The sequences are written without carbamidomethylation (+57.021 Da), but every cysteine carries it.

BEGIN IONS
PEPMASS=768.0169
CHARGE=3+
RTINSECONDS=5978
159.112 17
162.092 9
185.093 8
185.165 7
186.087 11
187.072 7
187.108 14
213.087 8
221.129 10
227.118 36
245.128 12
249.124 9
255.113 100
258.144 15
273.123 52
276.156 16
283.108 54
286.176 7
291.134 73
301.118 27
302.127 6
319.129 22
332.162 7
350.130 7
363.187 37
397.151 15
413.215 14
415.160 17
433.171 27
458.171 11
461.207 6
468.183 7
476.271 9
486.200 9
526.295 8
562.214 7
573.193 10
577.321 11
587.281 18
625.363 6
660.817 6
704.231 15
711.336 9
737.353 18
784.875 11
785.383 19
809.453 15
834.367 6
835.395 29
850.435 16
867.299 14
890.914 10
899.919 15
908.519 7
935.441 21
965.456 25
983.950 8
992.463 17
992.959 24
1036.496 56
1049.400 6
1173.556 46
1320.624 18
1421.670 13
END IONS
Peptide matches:
  [Acetyl]-EFNAETFTFHADICTLSEK: 0.70
Fragment matches: {"291.134": "a2", "1036.496": "y9", "1173.556": "y10", "363.187": "y3", "835.395": "y14^2", "433.171": "b3", "301.118": "b2-H2O", "965.456": "y8", "992.959": "y17^2 isotope", "319.129": "b2", "935.441": "y16^2", "785.383": "y13^2 isotope", "737.353": "y6", "587.281": "y10^2", "1320.624": "y11", "992.463": "y17^2", "415.160": "b3-H2O", "276.156": "y2", "850.435": "y7", "899.919": "y15^2", "258.144": "y2-H2O", "1421.670": "y12", "577.321": "y5", "186.087": "internal NA", "784.875": "y13^2", "890.914": "y15-H2O^2", "221.129": "internal TF-CO", "249.124": "internal TF", "711.336": "y12^2", "476.271": "y4", "486.200": "b4-H2O", "983.950": "y17-NH3^2", "187.072": "internal AD", "660.817": "y11^2"}

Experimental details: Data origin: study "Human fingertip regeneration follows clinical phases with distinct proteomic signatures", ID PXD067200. The sample material stems from Homo sapiens. Experimental condition: material: wound fluid; clinical group: fingertip amputation wound; treatment: silicone finger cap. The peptides result from digestion with trypsin. Data were collected on Q Exactive HF.